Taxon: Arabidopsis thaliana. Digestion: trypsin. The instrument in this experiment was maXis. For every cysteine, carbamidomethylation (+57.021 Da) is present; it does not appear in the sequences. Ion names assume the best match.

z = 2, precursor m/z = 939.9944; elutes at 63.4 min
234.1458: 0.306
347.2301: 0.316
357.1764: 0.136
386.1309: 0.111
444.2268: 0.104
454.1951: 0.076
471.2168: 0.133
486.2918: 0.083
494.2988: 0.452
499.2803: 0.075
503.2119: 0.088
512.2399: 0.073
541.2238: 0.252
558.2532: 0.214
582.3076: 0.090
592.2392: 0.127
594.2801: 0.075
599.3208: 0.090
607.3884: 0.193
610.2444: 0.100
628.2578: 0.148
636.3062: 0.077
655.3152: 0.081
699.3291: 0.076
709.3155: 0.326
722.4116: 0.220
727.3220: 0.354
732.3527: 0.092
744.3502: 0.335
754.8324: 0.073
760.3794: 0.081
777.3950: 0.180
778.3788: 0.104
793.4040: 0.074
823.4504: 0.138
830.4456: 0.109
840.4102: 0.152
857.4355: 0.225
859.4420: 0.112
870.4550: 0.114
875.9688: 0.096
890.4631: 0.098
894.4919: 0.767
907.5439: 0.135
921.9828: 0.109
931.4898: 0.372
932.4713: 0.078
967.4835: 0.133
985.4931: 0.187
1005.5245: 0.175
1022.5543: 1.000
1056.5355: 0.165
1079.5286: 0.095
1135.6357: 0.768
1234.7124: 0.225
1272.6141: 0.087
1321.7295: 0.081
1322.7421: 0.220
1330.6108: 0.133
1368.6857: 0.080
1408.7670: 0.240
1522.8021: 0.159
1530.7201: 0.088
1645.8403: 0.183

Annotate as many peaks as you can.
mz,ion
234.1458,y2
347.2301,y3
494.2988,y4
607.3884,y5
722.4116,y6
823.4504,y7
894.4919,y8
1022.5543,y9
1135.6357,y10
1234.7124,y11
1321.7295,y12
1408.7670,y13
1522.8021,y14
875.9688,y16(2+)
357.1764,b4
471.2168,b5
558.2532,b6
744.3502,b8
857.4355,b9
985.4931,b10
1056.5355,b11
1272.6141,b13
1645.8403,b16
1005.5245,y9-NH3
454.1951,b5-NH3
541.2238,b6-NH3
628.2578,b7-NH3
727.3220,b8-NH3
840.4102,b9-NH3
967.4835,b10-H2O
1368.6857,b14-NH3
931.4898,p-NH3(2+)

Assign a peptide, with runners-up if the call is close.
AGIDNSSVLQATDLFISK
Estimated confidence: very high, 99%
Other contenders: none close

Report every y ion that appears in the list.
y2, y3, y4, y5, y6, y7, y8, y9, y10, y11, y12, y13, y14 and y16.